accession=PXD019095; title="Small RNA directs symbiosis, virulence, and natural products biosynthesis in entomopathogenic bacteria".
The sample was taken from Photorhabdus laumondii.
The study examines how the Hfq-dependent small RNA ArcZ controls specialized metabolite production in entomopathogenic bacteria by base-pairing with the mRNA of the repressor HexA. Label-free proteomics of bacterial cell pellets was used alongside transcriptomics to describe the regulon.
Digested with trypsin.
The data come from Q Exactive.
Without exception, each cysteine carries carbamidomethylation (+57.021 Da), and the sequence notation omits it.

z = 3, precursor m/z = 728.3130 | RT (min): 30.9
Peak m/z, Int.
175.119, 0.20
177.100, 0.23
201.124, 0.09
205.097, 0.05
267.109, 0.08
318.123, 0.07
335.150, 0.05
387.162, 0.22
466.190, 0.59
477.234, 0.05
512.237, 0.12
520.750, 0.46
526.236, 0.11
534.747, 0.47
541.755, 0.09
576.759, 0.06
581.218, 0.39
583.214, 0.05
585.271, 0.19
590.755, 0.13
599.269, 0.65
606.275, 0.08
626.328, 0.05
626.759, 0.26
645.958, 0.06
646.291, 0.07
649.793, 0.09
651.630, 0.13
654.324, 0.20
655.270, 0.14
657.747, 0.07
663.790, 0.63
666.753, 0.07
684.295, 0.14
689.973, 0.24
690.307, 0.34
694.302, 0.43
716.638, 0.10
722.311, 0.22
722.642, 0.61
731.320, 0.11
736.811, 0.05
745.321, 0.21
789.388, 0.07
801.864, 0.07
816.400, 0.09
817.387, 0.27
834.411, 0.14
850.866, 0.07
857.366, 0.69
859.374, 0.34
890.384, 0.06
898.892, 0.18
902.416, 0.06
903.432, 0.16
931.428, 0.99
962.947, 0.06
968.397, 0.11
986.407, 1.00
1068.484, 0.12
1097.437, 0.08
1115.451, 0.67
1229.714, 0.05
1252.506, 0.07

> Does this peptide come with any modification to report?
No modification to report.

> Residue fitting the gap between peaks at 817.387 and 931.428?
Taking the difference yields 114.041, in agreement with asparagine (N), residue mass 114.043.

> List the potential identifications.
- DDRPGLYNHEEYIDMCR | 0.99

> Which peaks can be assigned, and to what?
y(1) 175.119, internal HE 267.109, y(2)-NH3 318.123, y(2) 335.150, b(3) 387.162, y(3) 466.190, b(9)-NH3^2 526.236, b(9)^2 534.747, y(4) 581.218, b(10)-NH3^2 590.755, b(10)^2 599.269, a(6) 626.328, y(9)^2 626.759, y(15)^3 651.630, b(6) 654.324, b(11)-NH3^2 655.270, b(11)^2 663.790, y(16)^3 689.973, y(16)^3 M+1 690.307, y(5) 694.302, precursor-H2O^3 722.311, precursor-NH3^3 722.642, b(12)-NH3^2 736.811, b(12)^2 745.321, a(7) 789.388, b(13)^2 801.864, b(7) 817.387, b(14)-NH3^2 850.866, y(6) 857.366, b(14)^2 859.374, y(14)-NH3^2 890.384, y(14)^2 898.892, a(8) 903.432, b(8) 931.428, y(7)-H2O 968.397, y(7) 986.407, b(9) 1068.484, y(8)-H2O 1097.437, y(8) 1115.451, y(9) 1252.506